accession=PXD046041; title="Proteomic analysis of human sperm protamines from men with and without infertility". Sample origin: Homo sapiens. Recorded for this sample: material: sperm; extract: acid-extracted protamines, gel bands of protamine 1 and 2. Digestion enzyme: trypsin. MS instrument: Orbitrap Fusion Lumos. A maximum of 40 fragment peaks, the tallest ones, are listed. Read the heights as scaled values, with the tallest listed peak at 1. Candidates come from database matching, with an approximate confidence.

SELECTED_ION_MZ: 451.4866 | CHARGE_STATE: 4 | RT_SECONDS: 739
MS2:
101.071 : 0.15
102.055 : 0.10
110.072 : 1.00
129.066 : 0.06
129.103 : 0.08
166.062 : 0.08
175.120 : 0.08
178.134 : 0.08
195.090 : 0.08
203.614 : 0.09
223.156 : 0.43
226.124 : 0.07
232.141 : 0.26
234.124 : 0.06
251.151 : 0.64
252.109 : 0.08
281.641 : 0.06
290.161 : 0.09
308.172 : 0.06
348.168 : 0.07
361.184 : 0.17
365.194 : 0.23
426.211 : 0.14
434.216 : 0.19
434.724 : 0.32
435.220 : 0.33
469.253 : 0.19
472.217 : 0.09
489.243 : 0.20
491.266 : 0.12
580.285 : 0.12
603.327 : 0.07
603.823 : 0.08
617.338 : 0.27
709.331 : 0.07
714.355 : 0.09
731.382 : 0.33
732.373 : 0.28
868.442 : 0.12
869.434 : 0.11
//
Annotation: 101.071 -> Imm-Q | 102.055 -> Imm-E | 110.072 -> Imm-H | 175.120 -> y1 | 223.156 -> a2 | 232.141 -> y2 | 251.151 -> b2 | 252.109 -> internal-HN | 281.641 -> b6-H2O++ | 290.161 -> b3-H2O | 308.172 -> b3 | 361.184 -> y3 | 365.194 -> b4 | 426.211 -> y7-NH3++ | 434.216 -> b5-H2O | 434.724 -> y7++ | 472.217 -> y4-NH3 | 489.243 -> y4 | 491.266 -> y8++ | 580.285 -> b6 | 603.327 -> y10-H2O++ | 603.823 -> y10-NH3++ | 617.338 -> y5 | 709.331 -> b7 | 714.355 -> y6-NH3 | 731.382 -> y6 | 868.442 -> y7
Candidate: HLGGSQQ[+0.9840]LLHNKQEGR - highly likely, 90%; or HLGGSQ[+0.9840]QLLHNKQEGR - less likely, 10%
The site of the modification is ambiguous.
Cleavages seen: 13 of 15; Measured neutral mass: 1801.917 Da